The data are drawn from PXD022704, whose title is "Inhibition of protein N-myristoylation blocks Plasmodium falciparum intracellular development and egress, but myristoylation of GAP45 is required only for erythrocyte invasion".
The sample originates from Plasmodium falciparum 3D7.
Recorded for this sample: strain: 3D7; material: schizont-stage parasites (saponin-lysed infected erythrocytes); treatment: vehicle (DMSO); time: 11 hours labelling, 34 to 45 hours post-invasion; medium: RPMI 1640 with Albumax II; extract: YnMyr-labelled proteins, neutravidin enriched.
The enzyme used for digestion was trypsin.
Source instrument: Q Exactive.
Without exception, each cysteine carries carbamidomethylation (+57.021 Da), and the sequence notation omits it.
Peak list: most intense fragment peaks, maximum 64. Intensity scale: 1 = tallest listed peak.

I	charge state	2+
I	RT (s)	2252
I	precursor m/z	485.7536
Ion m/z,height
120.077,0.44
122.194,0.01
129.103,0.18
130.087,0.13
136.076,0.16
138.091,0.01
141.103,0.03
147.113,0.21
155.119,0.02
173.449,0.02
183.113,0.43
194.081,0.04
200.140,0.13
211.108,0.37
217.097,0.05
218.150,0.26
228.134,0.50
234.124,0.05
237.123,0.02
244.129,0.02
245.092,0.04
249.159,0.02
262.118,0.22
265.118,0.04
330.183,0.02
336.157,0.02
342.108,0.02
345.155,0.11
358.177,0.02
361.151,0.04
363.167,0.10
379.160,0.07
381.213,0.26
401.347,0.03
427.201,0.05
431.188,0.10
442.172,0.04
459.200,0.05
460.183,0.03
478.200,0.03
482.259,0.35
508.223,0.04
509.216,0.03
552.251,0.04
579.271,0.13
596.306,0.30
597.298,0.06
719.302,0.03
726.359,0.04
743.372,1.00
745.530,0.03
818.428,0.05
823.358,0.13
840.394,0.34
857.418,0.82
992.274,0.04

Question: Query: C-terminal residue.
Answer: It is lysine (K).

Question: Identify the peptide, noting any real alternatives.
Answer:
1. LNFNTYAK (99%)

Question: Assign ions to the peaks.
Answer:
129.103,y(1)-H2O
130.087,y(1)-NH3
136.076,immonium Y
147.113,y(1)
200.140,a(2)
211.108,b(2)-NH3
218.150,y(2)
228.134,b(2)
234.124,int NF-CO
237.123,int TY-CO
262.118,int NF
265.118,int TY
336.157,int TYA
345.155,int FNT-H2O
358.177,b(3)-NH3
361.151,int NTY-H2O
363.167,int FNT
379.160,int NTY
381.213,y(3)
482.259,y(4)
579.271,y(5)-NH3
596.306,y(5)
743.372,y(6)
840.394,y(7)-NH3
857.418,y(7)